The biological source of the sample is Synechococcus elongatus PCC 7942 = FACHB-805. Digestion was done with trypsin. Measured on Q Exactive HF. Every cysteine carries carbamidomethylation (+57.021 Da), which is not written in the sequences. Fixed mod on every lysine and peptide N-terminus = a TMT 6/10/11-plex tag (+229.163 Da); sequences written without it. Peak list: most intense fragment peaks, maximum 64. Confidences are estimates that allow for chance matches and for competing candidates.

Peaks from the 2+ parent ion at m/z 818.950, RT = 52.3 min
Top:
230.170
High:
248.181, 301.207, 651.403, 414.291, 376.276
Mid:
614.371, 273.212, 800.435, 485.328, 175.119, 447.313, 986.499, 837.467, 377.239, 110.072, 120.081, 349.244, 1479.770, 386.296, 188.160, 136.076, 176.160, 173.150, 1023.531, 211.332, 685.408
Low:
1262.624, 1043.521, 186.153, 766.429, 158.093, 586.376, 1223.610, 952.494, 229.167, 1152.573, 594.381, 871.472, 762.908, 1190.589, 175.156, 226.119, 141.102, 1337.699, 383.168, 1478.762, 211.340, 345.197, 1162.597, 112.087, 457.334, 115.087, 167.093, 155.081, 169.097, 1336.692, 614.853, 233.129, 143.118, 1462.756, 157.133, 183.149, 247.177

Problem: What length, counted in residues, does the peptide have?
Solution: It has 12 residues.

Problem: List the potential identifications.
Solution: ALAEADADGFAK
Probability: 99%
Could also be: n/a

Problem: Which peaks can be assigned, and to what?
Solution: 376.28 y1; 447.31 y2; 594.38 y3; 651.40 y4; 766.43 y5; 837.47 y6; 952.49 y7; 1023.53 y8; 1152.57 y9; 1223.61 y10; 1336.69 y11; 301.21 b1; 414.29 b2; 485.33 b3; 614.37 b4; 685.41 b5; 800.44 b6; 871.47 b7; 986.50 b8; 1043.52 b9; 1190.59 b10; 273.21 a1; 386.30 a2; 457.33 a3; 586.38 a4; 1162.60 a10; 120.08 Imm-F; 230.17 intact tag; 1337.70 y11 M+1